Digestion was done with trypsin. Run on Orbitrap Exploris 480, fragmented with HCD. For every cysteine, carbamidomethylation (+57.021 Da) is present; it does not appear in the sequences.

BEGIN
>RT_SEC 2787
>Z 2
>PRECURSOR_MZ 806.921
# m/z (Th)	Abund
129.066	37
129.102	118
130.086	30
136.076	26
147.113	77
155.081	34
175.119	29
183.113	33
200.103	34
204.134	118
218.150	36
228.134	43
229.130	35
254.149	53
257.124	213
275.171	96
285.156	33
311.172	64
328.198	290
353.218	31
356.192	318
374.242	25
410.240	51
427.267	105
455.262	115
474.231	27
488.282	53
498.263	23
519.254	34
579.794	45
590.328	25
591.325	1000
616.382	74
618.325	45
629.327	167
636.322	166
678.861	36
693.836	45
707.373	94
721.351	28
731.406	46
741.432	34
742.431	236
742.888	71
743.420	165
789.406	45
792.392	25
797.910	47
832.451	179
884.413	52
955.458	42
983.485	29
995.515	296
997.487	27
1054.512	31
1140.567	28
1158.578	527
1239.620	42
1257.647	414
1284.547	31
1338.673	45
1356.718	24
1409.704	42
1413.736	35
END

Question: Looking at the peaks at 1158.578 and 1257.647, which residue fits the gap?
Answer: Here the gap is 99.069, a match for valine (V) with its residue mass of 99.068.

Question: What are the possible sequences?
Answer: QLNVTLYYADREK - 98%

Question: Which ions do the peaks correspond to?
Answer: y1-H2O at 129.102; y1-NH3 at 130.086; immonium Y at 136.076; y1 at 147.113; int LN at 228.134; a3 at 328.198; b3 at 356.192; a4 at 427.267; b4 at 455.262; y9^2 at 579.794; y5 at 618.325; y10^2 at 629.327; y12^2 at 742.888; prec-H2O^2 at 797.910; b7 at 832.451; b8 at 995.515; y9-H2O at 1140.567; y9 at 1158.578; y10 at 1257.647

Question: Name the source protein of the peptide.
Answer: Helix-turn-helix domain-containing protein (GAN93_01785, A0A7J5JW77, Bacteroides thetaiotaomicron), residues 1030 to 1042.

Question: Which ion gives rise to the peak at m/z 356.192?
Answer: You are looking at b3 at m/z 356.192, which corresponds to the first 3 residues (QLN), charge 1+.

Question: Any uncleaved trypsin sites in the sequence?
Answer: 1, namely after R11.